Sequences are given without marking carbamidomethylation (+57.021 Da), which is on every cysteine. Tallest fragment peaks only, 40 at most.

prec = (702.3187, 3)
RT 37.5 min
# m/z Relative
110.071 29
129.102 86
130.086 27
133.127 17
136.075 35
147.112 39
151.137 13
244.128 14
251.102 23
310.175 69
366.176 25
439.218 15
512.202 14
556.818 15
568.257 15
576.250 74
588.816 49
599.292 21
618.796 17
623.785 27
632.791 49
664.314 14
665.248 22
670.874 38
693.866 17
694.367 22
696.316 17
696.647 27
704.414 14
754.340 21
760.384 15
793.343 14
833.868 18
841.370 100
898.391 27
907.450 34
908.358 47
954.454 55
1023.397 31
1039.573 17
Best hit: DYDRDKDDKISWEEYK
Chance of being right: 0.99
PTMs: none | Molecular formula: C92H133N23O34 | Monoisotopic mass: 2103.9385 Da | Precursor error: -2.0 ppm | Share of listed intensity explained: 69% | From protein: Reticulocalbin-1 (RCN1, Q15293) | Protein's organism: Homo sapiens | Observed mass: 2103.934 Da
Fragment ions: 147.112 -> y1, 310.175 -> y2, 439.218 -> y3, 568.257 -> y4, 754.340 -> y5, 841.370 -> y6, 954.454 -> y7, 599.292 -> y9 2+, 665.248 -> b5, 793.343 -> b6, 1023.397 -> b8, 512.202 -> b8 2+, 576.250 -> b9 2+, 632.791 -> b10 2+, 833.868 -> b13 2+, 898.391 -> b14 2+, 129.102 -> y1-H2O, 130.086 -> y1-NH3, 623.785 -> b10-H2O 2+, 251.102 -> a2, 696.316 -> precursor-H2O 3+, 696.647 -> precursor-NH3 3+, 244.128 -> int DK, 136.075 -> imm(Y)

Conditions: The sample is from Homo sapiens. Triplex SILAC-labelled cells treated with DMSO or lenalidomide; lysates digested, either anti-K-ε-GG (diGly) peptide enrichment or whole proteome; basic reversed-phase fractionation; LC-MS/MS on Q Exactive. Sample conditions: extract: whole proteome; method: triplex SILAC (light/medium/heavy), basic reversed-phase fractionation, Q Exactive; silac mix: light lenalidomide 1 uM, medium lenalidomide 10 uM, heavy DMSO; fraction: 10. Peptides were produced with trypsin as the protease. Peptide fragmentation: HCD.